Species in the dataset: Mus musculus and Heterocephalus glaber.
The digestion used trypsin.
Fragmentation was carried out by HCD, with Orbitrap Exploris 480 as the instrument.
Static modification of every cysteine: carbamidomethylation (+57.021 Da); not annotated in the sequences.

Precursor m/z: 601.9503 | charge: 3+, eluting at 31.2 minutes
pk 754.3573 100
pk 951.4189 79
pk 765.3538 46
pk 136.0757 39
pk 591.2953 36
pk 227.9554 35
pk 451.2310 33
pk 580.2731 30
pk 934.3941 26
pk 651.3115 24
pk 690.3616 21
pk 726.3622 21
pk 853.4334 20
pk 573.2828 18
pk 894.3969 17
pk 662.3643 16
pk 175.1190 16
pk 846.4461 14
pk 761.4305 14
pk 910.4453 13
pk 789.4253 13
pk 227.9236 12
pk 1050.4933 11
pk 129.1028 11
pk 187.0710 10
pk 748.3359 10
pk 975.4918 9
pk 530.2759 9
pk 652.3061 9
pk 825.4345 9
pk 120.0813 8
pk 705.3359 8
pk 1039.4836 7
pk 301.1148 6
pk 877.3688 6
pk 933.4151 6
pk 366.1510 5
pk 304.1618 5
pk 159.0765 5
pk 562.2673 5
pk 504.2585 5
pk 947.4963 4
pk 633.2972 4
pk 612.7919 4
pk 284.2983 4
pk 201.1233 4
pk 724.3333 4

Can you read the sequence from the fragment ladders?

The precursor ion at m/z 601.9503 carries charge 3+, so its neutral mass is 1802.829 Da.

For the y series, read from the C-terminus and start from water plus a proton (19.018):
y1 175.1190: +156.1012 = R
y2 304.1618: +129.0428 = E
y3 451.2310: +147.0692 = F
y4 580.2731: +129.0421 = E
y5 651.3115: +71.0384 = A
y6 765.3538: +114.0423 = N
y7 894.3969: +129.0431 = E
y8 951.4189: +57.0220 = G
y9 1050.4933: +99.0744 = V
Subtract the last y ion from the whole peptide (MH+): 753.34 = an open gap

The b series goes from the N-terminus, and its starting value is a proton (1.007):
b ion 504.2585: +503.2512 = an open gap
b ion 591.2953: +87.0368 = S
b ion 754.3573: +163.0620 = Y
b ion 853.4334: +99.0761 = V
b ion 910.4453: +57.0119 = G
b ion 1039.4836: +129.0383 = E

Partial sequence: [503.2512 Da]SYVGENAEFER.

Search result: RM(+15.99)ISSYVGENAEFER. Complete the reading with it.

503.2512 Da is RM(+15.99)IS, whose residues add up to 503.253.
Peptide mass: 1802.826 Da (calculated).

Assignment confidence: confident
Matched peaks:
120.08	imm F
136.08	imm Y
159.08	GE-CO internal
175.12	y1
187.07	GE internal
201.12	IS internal
301.11	GEN internal
304.16	y2
451.23	y3
504.26	b4
562.27	y4-H2O
573.28	b5-H2O
580.27	y4
591.30	b5
612.79	b11++
633.30	y5-H2O
651.31	y5
690.36	b6-CH4SO
726.36	a6
754.36	b6
765.35	y6
789.43	b7-CH4SO
825.43	a7
846.45	b8-CH4SO
853.43	b7
877.37	y7-NH3
894.40	y7
910.45	b8
933.42	y8-H2O
934.39	y8-NH3
951.42	y8
975.49	b9-CH4SO
1039.48	b9
1050.49	y9